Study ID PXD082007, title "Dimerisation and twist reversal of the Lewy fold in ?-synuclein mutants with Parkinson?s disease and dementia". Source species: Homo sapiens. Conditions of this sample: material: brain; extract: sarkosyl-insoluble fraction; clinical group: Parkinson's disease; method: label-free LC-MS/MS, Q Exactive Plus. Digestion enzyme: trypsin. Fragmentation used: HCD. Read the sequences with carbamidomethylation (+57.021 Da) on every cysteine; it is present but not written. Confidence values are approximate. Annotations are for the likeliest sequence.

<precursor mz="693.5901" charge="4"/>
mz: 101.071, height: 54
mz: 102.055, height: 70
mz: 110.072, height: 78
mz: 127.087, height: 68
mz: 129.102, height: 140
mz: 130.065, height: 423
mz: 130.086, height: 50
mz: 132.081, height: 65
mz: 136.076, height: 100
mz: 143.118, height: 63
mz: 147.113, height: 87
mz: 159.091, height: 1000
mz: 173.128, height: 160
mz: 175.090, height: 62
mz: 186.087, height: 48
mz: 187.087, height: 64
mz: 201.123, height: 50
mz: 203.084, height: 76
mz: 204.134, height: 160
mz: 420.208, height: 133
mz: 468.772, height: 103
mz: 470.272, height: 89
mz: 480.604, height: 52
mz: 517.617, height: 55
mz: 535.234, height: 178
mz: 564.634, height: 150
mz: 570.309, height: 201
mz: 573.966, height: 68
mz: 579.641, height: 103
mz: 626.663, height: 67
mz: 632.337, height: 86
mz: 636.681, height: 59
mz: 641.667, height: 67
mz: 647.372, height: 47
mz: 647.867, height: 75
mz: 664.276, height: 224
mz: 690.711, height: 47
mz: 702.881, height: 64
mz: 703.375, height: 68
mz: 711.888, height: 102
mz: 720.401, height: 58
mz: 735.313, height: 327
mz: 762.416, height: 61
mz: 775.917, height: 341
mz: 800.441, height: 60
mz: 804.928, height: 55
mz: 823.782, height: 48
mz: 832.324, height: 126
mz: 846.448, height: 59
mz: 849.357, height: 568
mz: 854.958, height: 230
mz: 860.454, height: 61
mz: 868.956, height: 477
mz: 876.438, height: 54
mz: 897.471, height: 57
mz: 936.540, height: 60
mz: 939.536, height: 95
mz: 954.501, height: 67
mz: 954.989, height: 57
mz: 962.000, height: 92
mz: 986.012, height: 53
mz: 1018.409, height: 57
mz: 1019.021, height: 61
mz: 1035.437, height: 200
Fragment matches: imm. W at 159.091; y8 at 849.357; b14++ at 868.956; b13++ at 775.917; y7 at 735.313; y6 at 664.276; y9 at 1035.437; y5 at 535.234; y2 at 204.134; y1-H2O at 129.102; y4 at 420.208; y8-NH3 at 832.324; b14+++ at 579.641; b12++ at 711.888; b8 at 939.536; b15++ at 962.000; b8++ at 470.272; y1 at 147.113; imm. E at 102.055; b15+++ at 641.667; b12-H2O++ at 702.881; b16++ at 1019.021; y9-NH3 at 1018.409; b13+++ at 517.617; imm. Q at 101.071; y1-NH3 at 130.086; int(NA) at 186.087; b11++ at 647.372
ID: GDILRIRDKPEEQWWNAEDSEGK - 99%
Mods: none
Molecular formula: C120H183N35O41
Mass error: +0.1 ppm
Bond coverage: 12 of 22
Source protein: Adapter molecule crk (CRK, P46108)
Residues: 156-178
Order not fixed by the main ion series: G1-D8, K9-E11, S20-E21